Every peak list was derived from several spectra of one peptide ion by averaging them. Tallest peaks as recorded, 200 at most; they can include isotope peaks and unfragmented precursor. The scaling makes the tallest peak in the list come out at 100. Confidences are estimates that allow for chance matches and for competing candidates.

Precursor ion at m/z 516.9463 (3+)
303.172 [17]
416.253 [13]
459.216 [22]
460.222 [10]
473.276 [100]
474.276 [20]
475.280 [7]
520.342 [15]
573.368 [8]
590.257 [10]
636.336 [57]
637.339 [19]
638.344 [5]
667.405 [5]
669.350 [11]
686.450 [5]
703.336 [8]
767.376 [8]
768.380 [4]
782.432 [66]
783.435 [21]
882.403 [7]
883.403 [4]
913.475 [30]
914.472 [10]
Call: IPIPVFDMYGIGAR, secure, 99%
Molecular formula: C73H113N17O18S
Monoisotopic mass: 1547.8170 Da
Explained intensity: 96%
Backbone bonds with an ion: 7 of 13
Peak annotations: 473.276 is y5 | 782.432 is b7 | 636.336 is y6 | 913.475 is b8 | 459.216 is internal PVFD | 783.435 is b7 isotope | 474.276 is y5 isotope | 637.339 is y6 isotope | 303.172 is y3 | 520.342 is b5 | 416.253 is y4 | 669.350 is internal PIPVFD | 914.472 is b8 isotope | 590.257 is internal PVFDM | 460.222 is internal PVFD isotope | 767.376 is y7 | 882.403 is y8 | 475.280 is y5 2nd isotope | 638.344 is y6 2nd isotope | 667.405 is b6 | 768.380 is y7 isotope | 883.403 is y8 isotope

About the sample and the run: Organism(s): Zea mays. Fragmentation by CID.